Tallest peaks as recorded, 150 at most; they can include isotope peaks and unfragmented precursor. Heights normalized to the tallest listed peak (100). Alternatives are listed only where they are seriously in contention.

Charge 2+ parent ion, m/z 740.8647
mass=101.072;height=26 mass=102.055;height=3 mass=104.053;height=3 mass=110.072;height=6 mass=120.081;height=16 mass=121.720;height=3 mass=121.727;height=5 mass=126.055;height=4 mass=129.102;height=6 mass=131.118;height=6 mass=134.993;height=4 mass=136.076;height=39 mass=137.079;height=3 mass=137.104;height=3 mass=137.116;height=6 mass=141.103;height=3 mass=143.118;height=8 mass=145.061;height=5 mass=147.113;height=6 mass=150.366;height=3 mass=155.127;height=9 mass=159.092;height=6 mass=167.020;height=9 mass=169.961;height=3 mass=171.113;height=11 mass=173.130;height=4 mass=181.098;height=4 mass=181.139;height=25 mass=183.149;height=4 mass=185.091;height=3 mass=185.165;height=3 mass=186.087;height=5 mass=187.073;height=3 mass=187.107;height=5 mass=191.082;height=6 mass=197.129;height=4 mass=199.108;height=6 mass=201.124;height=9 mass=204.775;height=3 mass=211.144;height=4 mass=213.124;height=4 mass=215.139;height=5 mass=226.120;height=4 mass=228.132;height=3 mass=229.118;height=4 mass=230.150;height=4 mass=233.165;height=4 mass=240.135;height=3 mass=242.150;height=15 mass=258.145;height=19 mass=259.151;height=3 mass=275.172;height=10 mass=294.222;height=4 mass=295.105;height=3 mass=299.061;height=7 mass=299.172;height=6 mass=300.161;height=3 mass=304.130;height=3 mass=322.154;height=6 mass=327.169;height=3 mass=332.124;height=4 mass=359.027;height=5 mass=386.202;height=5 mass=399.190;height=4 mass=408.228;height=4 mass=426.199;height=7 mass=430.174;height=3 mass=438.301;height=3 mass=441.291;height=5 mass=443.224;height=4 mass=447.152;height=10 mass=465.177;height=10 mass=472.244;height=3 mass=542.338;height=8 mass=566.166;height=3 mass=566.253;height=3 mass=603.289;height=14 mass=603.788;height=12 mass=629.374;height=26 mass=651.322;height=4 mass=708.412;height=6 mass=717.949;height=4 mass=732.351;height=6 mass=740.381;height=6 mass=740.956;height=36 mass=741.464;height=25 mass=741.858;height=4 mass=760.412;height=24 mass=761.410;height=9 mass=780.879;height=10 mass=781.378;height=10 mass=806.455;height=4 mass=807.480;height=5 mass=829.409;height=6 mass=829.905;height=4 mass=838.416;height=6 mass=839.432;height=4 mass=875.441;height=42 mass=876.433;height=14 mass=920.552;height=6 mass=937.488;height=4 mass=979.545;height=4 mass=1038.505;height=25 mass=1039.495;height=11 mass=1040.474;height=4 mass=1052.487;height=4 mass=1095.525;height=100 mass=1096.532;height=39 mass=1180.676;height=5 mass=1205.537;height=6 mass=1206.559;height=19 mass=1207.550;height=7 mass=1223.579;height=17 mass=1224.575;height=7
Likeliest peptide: SGLQGYDMSTFIR[+6.0201]
Certainty: 99%
Mods: a heavy SILAC label on R13
Molecular formula: C58[13C]6H99N17O21S
Theoretical neutral mass: 1479.7123 Da
Precursor mass error: +1.7 ppm
From protein: Phosphatidylinositol-binding clathrin assembly protein (PICALM, Q13492)
Protein positions: 113-125
Taxon: Homo sapiens
Neutral mass: 1479.715 Da
Order not shown by the fragments: S1-G2
Fragment assignments: {"1095.525": "y9", "875.441": "y7", "1096.532": "y9 13C", "136.076": "imm Y", "629.374": "y5", "101.072": "imm Q", "1038.505": "y8", "181.139": "y1", "760.412": "y6", "258.145": "b3", "1206.559": "y10-NH3", "1223.579": "y10", "120.081": "imm F", "242.150": "int. LQ", "603.289": "y10-H2O++", "603.788": "y10-H2O++ 13C", "171.113": "int. GL", "761.410": "y6 13C", "542.338": "y4", "143.118": "int. GL-CO", "1224.575": "y10 13C", "426.199": "b5-NH3", "732.351": "parent-NH3++", "299.172": "int. GLQ", "145.061": "b2", "186.087": "int. QG", "386.202": "b4", "441.291": "y3", "230.150": "a3", "294.222": "y2", "443.224": "b5", "259.151": "b3 13C", "240.135": "b3-H2O", "104.053": "imm M", "137.079": "imm Y 13C"}

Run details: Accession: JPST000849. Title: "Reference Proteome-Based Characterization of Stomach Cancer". The material is from Homo sapiens. Gastric cancer cell lysates mixed with a heavy SILAC-labelled reference proteome, digested, peptides fractionated, and fractions analysed by LC-MS/MS on a Q Exactive. Experimental condition: strain: SNU-1; material: cells; health: stomach cancer; fraction: fraction 7. Enzyme used for proteolysis: trypsin. Acquisition details: instrument Q Exactive, fragmentation HCD.